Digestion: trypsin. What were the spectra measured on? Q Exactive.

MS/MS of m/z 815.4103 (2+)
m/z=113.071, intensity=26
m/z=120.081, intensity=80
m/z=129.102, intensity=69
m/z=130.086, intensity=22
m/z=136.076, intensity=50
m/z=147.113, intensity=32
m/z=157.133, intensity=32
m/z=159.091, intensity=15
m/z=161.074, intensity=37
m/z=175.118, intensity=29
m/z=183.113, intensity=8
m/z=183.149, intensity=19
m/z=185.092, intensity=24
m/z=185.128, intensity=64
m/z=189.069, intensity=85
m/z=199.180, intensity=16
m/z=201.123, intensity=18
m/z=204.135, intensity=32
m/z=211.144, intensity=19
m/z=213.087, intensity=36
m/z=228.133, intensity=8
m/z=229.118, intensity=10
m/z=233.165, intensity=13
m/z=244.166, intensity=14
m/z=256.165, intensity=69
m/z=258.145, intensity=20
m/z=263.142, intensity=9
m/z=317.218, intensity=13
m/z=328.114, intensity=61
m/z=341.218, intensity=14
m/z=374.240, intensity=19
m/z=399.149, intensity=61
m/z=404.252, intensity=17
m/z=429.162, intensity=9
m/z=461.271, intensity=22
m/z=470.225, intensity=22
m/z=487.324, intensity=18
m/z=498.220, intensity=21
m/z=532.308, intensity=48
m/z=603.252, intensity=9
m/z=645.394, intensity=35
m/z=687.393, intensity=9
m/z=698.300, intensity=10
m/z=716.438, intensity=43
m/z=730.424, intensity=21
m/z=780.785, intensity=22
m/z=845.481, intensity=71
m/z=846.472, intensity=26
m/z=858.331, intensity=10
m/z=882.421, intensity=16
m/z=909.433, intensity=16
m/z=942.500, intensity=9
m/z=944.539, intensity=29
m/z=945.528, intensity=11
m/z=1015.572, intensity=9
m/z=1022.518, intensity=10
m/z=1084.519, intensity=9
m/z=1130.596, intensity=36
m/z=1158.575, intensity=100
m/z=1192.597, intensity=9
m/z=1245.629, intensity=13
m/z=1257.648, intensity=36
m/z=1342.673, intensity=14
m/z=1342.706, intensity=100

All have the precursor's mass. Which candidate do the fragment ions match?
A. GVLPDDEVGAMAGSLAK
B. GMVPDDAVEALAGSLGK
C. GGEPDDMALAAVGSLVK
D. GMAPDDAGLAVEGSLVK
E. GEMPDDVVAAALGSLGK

GMVPDDAVEALAGSLGK (B). Series b and y, matched ions: 3 for A, 15 for B, 1 for C, 2 for D and 7 for E.

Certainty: 0.99
Peak labels: 129.102 is y1-H2O; 130.086 is y1-NH3; 147.113 is y1; 161.074 is a2; 189.069 is b2; 204.135 is y2; 256.165 is internal ALA; 258.145 is internal GSL; 317.218 is y3; 328.114 is internal PDD; 399.149 is internal PDDA; 404.252 is y4; 461.271 is y5; 498.220 is internal PDDAV; 532.308 is y6; 645.394 is y7; 716.438 is y8; 845.481 is y9; 944.539 is y10; 1015.572 is y11; 1130.596 is y12; 1245.629 is y13; 1342.673 is y14